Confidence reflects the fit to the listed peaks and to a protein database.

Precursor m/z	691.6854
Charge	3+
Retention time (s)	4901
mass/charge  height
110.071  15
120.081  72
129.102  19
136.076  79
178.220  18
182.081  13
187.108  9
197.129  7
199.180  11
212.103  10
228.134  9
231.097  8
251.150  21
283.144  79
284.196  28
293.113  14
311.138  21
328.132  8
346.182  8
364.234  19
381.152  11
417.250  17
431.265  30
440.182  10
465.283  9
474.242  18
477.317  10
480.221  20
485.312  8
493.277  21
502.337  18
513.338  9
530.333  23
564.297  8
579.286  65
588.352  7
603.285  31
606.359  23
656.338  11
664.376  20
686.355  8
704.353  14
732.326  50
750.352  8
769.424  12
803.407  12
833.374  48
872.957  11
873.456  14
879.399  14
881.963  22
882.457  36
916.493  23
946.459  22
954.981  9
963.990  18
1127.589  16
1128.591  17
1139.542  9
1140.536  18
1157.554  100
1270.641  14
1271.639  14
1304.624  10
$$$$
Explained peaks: y3 at 346.18, y4 at 474.24, y5 at 603.29, y6 at 732.33, y7 at 833.37, y8 at 946.46, y10 at 1157.55, y10++ at 579.29, y11 at 1270.64, y12++ at 704.35, y15++ at 881.96, b2 at 311.14, b3 at 440.18, b6 at 803.41, b7 at 916.49, b9 at 1127.59, b9++ at 564.30, y10-H2O at 1139.54, y10-NH3 at 1140.54, y15-H2O++ at 872.96, y16-NH3++ at 954.98, a2 at 283.14, int. PN at 212.10, int. NL at 228.13, int. TE at 231.10, int. LH at 251.15, int. YE at 293.11, int. ILH at 364.23, int. ILHL at 477.32, int. EILH at 493.28, immonium H at 110.07, immonium F at 120.08, immonium Y at 136.08, y15-H2O++ isotope at 873.46, y15++ isotope at 882.46, b9 isotope at 1128.59, y11 isotope at 1271.64
Sequence: FYEILHLPNLTEEQRNG, probability 0.99
Intensity explained: 71% | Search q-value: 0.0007 | Protein: Immunoglobulin G-binding protein A (spa, P38507) | Location: 282-298 | Neutral mass: 2072.034 Da

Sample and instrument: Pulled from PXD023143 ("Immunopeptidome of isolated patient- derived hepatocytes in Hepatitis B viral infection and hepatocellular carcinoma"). The origin of the sample is Homo sapiens. Digestion protocol: none (no protease). Peptides were fragmented with HCD and the spectra were recorded on Orbitrap Fusion Lumos.